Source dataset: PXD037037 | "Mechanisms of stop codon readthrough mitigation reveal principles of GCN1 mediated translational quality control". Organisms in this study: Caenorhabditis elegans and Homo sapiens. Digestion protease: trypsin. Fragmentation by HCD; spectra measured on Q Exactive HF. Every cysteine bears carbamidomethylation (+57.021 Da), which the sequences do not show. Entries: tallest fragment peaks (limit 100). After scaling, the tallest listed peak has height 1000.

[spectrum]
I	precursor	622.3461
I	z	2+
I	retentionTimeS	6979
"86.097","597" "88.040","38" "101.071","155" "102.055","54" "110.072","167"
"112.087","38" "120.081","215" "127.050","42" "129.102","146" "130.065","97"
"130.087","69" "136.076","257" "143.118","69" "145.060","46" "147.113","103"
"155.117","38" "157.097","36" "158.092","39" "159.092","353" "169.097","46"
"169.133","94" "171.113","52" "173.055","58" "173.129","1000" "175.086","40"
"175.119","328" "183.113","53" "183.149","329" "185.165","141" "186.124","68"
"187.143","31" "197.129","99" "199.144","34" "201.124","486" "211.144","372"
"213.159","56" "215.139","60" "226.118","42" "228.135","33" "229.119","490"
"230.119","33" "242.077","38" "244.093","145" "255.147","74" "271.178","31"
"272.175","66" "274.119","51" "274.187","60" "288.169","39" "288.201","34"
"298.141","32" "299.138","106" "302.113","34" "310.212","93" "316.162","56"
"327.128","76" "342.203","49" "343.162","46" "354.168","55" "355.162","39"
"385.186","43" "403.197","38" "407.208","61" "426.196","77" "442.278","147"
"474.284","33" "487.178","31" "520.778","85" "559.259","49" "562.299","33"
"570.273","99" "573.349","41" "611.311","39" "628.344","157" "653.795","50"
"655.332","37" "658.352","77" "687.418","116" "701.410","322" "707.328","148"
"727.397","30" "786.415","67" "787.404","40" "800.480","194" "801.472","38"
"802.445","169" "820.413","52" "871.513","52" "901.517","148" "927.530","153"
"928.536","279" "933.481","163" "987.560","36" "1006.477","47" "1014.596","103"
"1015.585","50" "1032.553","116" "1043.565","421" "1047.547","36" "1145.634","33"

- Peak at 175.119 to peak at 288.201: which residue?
  With a residue mass of 113.084, leucine or isoleucine (L/I) matches the gap of 113.082.

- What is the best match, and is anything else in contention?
  TVDGAVGAVWLR
Chance of being right: 99%

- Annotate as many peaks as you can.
  y1 175.119, y2 288.201, y3 474.284, y4 573.349, y6 701.410, y7 800.480, y8 871.513, y9 928.536, y10 1043.565, b2 201.124, y1-NH3 158.092, y2-NH3 271.178, b2-H2O 183.113, b3-H2O 298.141, b4-H2O 355.162, b5-H2O 426.196, a2 173.129, GAV internal 228.135, DGA internal 244.093, VDGA internal 343.162, imm(L/I) 86.097, imm(D) 88.040, imm(R-NH3) 112.087, imm(W) 159.092
Likely co-fragmented peptide: GSDWLGDQDAIHYMTR, 3+, precursor 622.28. Ions: b2 145.060, y3 407.208, y4 570.273, y5 707.328, y6 820.413, y8 1006.477